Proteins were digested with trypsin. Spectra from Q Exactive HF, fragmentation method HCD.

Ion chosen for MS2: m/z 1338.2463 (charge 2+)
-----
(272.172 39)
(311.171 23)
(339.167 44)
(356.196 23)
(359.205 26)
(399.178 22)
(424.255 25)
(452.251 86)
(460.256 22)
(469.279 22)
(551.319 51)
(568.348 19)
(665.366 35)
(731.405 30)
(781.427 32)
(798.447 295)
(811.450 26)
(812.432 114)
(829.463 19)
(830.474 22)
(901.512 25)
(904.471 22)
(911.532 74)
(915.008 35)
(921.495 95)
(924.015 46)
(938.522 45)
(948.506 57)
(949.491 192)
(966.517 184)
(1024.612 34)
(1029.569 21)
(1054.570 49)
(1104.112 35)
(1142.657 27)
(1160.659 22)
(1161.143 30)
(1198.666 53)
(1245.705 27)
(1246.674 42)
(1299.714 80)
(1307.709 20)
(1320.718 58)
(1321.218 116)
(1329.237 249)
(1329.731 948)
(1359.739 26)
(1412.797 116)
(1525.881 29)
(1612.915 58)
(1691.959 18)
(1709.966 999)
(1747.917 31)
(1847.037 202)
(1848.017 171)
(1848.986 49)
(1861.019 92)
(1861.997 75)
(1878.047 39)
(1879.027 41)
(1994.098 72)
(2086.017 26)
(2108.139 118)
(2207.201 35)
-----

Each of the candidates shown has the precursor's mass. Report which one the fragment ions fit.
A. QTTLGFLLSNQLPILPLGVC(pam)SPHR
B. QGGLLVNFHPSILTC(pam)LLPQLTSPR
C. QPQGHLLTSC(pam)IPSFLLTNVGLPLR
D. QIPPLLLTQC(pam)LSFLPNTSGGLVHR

Candidate B. Matching b and y ions: 1 for A, 27 for B, 0 for C and 0 for D.

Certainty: 90%
What each peak is:
| m/z | ion |
|---|---|
| 272.172 | y2 |
| 359.205 | y3 |
| 460.256 | y4 |
| 798.447 | y7 |
| 911.532 | y8 |
| 1024.612 | y9 |
| 1198.666 | y10 |
| 1299.714 | y11 |
| 1412.797 | y12 |
| 1525.881 | y13 |
| 1612.915 | y14 |
| 1709.966 | y15 |
| 1847.037 | y16 |
| 924.015 | y16^2 |
| 1994.098 | y17 |
| 2108.139 | y18 |
| 1054.570 | y18^2 |
| 2207.201 | y19 |
| 1104.112 | y19^2 |
| 1160.659 | y20^2 |
| 1245.705 | y22^2 |
| 356.196 | b4 |
| 469.279 | b5 |
| 568.348 | b6 |
| 829.463 | b8 |
| 966.517 | b9 |
| 1878.047 | b17 |
| 781.427 | y7-NH3 |
| 1691.959 | y15-H2O |
| 915.008 | y16-H2O^2 |
| 339.167 | b4-NH3 |
| 452.251 | b5-NH3 |
| 551.319 | b6-NH3 |
| 665.366 | b7-NH3 |
| 811.450 | b8-H2O |
| 812.432 | b8-NH3 |
| 948.506 | b9-H2O |
| 949.491 | b9-NH3 |
| 1246.674 | b12-NH3 |
| 1359.739 | b13-NH3 |
| 1747.917 | b16-NH3 |
| 1861.019 | b17-NH3 |
| 938.522 | a9 |
| 1329.237 | p-H2O^2 |
| 1329.731 | p-NH3^2 |
| 399.178 | internal NFH |